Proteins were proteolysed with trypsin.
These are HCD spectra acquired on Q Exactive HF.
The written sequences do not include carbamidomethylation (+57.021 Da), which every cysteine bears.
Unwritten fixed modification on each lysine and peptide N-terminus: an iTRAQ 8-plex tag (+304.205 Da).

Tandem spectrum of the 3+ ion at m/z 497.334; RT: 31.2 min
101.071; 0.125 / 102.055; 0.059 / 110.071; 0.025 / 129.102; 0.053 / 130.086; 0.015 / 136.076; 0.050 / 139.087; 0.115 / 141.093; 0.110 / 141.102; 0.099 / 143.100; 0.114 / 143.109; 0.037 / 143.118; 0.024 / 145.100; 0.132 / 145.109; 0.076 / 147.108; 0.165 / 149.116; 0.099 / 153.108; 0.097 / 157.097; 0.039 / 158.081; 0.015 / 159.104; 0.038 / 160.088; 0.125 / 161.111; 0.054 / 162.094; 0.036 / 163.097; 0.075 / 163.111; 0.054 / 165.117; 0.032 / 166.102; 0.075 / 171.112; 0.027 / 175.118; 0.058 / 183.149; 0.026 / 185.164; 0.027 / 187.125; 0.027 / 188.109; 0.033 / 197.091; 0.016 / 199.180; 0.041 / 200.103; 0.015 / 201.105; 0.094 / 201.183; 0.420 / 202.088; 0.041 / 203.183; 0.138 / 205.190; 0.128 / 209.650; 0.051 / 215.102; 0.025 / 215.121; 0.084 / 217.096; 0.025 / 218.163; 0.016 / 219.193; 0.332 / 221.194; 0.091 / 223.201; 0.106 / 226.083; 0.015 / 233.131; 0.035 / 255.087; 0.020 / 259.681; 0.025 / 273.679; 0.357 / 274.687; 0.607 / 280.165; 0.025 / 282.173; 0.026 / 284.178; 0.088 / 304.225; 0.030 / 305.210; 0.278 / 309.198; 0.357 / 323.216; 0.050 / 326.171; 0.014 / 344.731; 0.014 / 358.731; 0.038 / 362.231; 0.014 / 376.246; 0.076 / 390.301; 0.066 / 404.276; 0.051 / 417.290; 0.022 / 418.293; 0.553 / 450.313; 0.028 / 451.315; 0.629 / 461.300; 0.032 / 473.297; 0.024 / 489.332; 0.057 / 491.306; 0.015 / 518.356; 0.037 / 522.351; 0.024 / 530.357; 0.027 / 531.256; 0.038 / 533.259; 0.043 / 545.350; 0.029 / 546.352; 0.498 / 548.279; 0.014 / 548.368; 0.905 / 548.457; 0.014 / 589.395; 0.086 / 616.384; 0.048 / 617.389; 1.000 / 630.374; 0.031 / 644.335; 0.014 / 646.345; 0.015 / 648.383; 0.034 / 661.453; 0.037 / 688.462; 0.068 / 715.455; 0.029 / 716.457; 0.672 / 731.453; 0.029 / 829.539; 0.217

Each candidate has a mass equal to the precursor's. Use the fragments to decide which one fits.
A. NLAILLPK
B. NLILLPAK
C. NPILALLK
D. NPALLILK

The answer is A.

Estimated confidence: probable, 85%
Lower-ranked matches: LNAILLPK (unlikely, 5%)
Fragment matches under the best match: 548.368 y2+ | 716.457 b4+ | 451.315 y1+ | 274.687 y2++ | 305.210 whole tag | 829.539 b5+ | 688.462 a4+ | 661.453 y3+ | 530.357 y2-H2O+